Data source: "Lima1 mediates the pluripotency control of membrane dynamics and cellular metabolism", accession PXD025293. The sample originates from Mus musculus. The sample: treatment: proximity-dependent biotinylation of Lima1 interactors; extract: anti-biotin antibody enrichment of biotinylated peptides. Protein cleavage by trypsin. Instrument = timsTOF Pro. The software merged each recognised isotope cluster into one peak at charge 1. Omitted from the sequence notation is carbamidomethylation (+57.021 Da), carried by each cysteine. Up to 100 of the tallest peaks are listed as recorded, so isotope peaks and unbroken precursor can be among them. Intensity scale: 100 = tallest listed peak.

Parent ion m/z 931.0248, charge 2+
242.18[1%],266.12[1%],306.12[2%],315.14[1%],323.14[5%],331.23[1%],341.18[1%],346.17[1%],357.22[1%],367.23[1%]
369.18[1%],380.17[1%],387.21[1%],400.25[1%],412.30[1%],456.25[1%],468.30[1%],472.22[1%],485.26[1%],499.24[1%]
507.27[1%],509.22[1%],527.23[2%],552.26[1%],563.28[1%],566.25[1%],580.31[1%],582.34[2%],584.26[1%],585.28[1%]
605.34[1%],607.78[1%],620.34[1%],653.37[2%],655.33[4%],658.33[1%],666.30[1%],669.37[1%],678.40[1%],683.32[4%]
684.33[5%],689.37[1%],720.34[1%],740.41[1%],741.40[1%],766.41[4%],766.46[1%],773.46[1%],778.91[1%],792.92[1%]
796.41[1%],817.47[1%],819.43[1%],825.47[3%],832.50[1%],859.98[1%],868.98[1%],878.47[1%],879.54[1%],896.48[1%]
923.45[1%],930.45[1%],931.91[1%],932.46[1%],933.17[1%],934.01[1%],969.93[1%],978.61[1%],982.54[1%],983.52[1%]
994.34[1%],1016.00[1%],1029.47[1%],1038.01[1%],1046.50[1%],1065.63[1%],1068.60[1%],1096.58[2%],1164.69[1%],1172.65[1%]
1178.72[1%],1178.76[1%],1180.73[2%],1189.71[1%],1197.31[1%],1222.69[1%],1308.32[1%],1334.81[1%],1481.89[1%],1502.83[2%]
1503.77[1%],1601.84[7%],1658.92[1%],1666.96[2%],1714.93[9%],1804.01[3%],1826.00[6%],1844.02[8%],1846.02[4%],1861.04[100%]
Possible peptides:
1) GHQGFGVLSVILANHAIK: 0.99
PTMs: none
Share of listed intensity explained: 66%
Bonds covered: 17 of 17
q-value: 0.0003
Protein match: E3 ubiquitin-protein ligase UBR4 (Ubr4, A2AN08)
Residues: 465-482
Taxon: Mus musculus
Annotation:
  242.18 y2-H2O
  306.12 b3-NH3
  323.14 b3
  331.23 y3
  380.17 b4
  468.30 y4
  499.24 a5
  509.22 b5-H2O
  527.23 b5
  566.25 b6-H2O
  582.34 y5
  584.26 b6
  653.37 y6
  655.33 a7
  666.30 b7-NH3
  683.32 b7
  766.46 y7
  792.92 b16-NH3^2
  796.41 b8
  825.47 y16-NH3^2
  879.54 y8
  978.61 y9
  1065.63 y10
  1178.72 y11
  1334.81 y13
  1481.89 y14
  1601.84 b16
  1666.96 y16
  1714.93 b17
  1804.01 y17
  1861.04 prec